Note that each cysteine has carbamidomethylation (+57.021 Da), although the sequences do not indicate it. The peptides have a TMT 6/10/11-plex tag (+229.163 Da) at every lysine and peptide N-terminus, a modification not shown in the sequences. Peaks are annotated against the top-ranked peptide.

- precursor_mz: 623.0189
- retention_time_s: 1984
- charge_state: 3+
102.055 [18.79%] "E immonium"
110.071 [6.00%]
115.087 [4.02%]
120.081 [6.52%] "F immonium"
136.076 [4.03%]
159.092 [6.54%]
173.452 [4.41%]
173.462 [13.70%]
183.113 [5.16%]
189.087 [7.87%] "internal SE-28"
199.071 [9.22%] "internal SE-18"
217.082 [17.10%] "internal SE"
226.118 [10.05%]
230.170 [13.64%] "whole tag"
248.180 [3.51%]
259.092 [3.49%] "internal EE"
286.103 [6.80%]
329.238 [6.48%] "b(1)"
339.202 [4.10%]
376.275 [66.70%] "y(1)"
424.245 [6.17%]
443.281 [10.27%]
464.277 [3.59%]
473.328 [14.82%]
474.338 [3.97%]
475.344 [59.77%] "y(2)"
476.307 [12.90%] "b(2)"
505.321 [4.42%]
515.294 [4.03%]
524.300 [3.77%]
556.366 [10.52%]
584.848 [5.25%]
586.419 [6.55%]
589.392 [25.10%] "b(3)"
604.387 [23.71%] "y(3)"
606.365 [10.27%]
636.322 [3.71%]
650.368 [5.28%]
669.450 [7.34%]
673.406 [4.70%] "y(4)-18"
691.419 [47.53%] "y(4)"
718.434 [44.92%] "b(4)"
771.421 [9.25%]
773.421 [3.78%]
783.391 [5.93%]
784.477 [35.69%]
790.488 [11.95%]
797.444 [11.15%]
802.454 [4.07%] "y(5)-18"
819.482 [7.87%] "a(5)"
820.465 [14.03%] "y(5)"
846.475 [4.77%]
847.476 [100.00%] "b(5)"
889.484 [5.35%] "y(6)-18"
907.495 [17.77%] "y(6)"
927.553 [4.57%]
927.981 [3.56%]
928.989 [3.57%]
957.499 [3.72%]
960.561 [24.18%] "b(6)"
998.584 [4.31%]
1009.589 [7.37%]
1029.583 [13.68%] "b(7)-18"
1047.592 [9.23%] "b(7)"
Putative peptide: VFLEELSESEVK, 99%
PTMs: only the fixed ones
Calculated mass: 1866.0392 Da
Share of listed intensity explained: 67%
Bonds covered: 11 of 11
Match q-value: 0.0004
Source protein: Cation channel sperm-associated targeting subunit tau (C2CD6, Q53TS8)
Residues: 1135-1146
Observed mass: 1866.035 Da
Order taken from the database: none

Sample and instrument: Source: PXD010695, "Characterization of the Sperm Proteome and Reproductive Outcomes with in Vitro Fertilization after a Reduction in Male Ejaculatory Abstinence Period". The biological material was derived from Homo sapiens. Sample details: material: sperm from semen; clinical group: normal. Cleavage enzyme: trypsin. The instrument in this experiment was Orbitrap Fusion; ions were fragmented by HCD.